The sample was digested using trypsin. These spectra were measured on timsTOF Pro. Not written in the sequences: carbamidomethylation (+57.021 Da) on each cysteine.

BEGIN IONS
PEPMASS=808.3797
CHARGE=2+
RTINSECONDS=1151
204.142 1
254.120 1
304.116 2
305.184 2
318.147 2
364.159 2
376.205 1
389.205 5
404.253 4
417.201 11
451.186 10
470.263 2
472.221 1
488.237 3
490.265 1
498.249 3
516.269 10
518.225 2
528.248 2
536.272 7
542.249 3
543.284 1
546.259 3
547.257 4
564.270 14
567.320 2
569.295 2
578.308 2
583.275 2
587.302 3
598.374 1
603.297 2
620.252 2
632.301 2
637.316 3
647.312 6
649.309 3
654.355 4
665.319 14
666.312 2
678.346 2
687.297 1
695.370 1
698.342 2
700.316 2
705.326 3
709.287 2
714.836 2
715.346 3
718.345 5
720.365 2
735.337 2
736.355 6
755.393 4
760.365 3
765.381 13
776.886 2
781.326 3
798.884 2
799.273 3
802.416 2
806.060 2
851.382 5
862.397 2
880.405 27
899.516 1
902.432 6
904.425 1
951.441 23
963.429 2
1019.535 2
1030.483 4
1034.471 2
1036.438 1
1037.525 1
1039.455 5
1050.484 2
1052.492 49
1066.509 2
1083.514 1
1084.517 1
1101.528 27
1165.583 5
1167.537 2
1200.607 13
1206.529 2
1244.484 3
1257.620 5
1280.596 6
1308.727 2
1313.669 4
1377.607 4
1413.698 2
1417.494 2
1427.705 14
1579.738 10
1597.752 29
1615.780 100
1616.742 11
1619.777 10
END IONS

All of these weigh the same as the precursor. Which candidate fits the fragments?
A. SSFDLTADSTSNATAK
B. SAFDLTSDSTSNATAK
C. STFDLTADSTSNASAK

Answer: C
Matching the b and y ions to the spectrum gives 1 for A, 0 for B and 15 for C.

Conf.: secure, 99%
Explained peaks: {"305.184": "y3", "490.265": "y5", "678.346": "y7", "765.381": "y8", "880.405": "y9", "951.441": "y10", "1052.492": "y11", "1165.583": "y12", "1280.596": "y13", "451.186": "b4", "564.270": "b5", "665.319": "b6", "736.355": "b7", "851.382": "b8", "1039.455": "b10", "862.397": "y9-H2O", "318.147": "b3-H2O", "546.259": "b5-H2O", "647.312": "b6-H2O", "718.345": "b7-H2O", "536.272": "a5", "304.116": "DST internal"}